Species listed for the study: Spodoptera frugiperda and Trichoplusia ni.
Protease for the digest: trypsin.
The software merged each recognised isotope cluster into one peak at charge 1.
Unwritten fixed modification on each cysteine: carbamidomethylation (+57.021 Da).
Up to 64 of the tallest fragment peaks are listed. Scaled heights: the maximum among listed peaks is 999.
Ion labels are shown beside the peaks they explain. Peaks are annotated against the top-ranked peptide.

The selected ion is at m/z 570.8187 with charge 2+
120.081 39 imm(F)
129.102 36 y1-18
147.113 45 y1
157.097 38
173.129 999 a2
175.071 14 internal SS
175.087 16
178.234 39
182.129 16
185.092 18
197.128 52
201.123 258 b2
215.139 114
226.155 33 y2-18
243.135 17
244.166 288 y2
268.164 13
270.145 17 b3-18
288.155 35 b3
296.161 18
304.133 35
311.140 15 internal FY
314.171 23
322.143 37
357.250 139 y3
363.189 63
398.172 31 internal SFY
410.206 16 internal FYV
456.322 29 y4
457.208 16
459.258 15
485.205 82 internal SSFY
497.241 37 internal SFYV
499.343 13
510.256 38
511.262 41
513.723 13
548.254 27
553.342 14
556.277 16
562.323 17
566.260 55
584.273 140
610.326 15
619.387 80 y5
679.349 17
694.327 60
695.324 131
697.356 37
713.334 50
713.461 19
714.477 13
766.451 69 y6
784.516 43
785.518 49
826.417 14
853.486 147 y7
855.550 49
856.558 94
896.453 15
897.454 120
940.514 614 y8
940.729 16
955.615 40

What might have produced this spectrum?
SLSSFYVLPK, very high, 99%

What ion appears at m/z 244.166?
mz=244.166; ion=y2; description=the last 2 residues (PK), charge 1+

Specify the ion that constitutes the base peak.
The signal at m/z 173.129 is annotated a2: the first 2 residues (SL), charge 1+, minus CO.